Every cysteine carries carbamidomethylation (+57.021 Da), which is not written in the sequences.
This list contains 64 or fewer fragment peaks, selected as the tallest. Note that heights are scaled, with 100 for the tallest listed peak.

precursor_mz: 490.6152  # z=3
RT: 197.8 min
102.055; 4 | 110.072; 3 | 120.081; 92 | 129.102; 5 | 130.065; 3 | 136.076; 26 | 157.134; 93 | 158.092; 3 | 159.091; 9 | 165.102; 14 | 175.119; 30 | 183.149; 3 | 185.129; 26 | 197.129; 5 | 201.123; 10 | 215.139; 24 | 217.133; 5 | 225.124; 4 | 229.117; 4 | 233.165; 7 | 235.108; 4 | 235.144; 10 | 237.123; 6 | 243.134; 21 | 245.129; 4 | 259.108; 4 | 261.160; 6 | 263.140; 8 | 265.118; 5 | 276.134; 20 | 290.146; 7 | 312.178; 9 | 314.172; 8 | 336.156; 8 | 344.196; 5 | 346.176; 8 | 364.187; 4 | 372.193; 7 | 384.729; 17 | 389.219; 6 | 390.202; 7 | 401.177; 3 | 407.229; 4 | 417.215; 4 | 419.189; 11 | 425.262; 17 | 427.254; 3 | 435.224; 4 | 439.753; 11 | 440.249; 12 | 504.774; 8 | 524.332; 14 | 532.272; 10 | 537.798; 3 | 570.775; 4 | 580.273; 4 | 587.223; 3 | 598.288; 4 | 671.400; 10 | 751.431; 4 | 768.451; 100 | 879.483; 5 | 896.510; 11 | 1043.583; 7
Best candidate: AIELFQPFVIHR (confident, 99%)
Modifications: none
Formula: C71H108N18O16
Calculated mass: 1468.8191 Da
Share of listed intensity explained: 73%
Backbone bonds with an ion: 10 of 11
Neutral mass: 1468.824 Da
Specificity: one end was not made by the enzyme
Order not fixed by the main ion series: A1-I2
Annotated peaks:
102.055; 4 "imm(E)" | 110.072; 3 "imm(H)" | 120.081; 92 "imm(F)" | 129.102; 5 "none" | 130.065; 3 "none" | 136.076; 26 "none" | 157.134; 93 "a2" | 158.092; 3 "y1-NH3" | 159.091; 9 "none" | 165.102; 14 "none" | 175.119; 30 "y1" | 183.149; 3 "none" | 185.129; 26 "b2" | 197.129; 5 "none" | 201.123; 10 "none" | 215.139; 24 "int IE-CO" | 217.133; 5 "int PF-CO" | 225.124; 4 "int IE-H2O" | 229.117; 4 "none" | 233.165; 7 "int LF-CO" | 235.108; 4 "none" | 235.144; 10 "none" | 237.123; 6 "none" | 243.134; 21 "int IE" | 245.129; 4 "int PF" | 259.108; 4 "none" | 261.160; 6 "int LF" | 263.140; 8 "none" | 265.118; 5 "none" | 276.134; 20 "int FQ" | 290.146; 7 "none" | 312.178; 9 "y2" | 314.172; 8 "b3" | 336.156; 8 "none" | 344.196; 5 "int PFV" | 346.176; 8 "none" | 364.187; 4 "none" | 372.193; 7 "int ELF-H2O" | 384.729; 17 "y6^2" | 389.219; 6 "int LFQ" | 390.202; 7 "int ELF" | 401.177; 3 "none" | 407.229; 4 "none" | 417.215; 4 "none" | 419.189; 11 "none" | 425.262; 17 "y3" | 427.254; 3 "b4" | 435.224; 4 "none" | 439.753; 11 "none" | 440.249; 12 "y7-NH3^2" | 504.774; 8 "none" | 524.332; 14 "y4" | 532.272; 10 "none" | 537.798; 3 "none" | 570.775; 4 "none" | 580.273; 4 "none" | 587.223; 3 "none" | 598.288; 4 "none" | 671.400; 10 "y5" | 751.431; 4 "y6-NH3" | 768.451; 100 "y6" | 879.483; 5 "y7-NH3" | 896.510; 11 "y7" | 1043.583; 7 "y8"

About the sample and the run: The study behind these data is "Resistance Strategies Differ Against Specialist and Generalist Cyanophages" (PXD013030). Experimental condition: organism: Synechococcus; treatment: cyanophage infection. The proteins underwent trypsin digestion. Instrument: Q Exactive (fragmentation by HCD).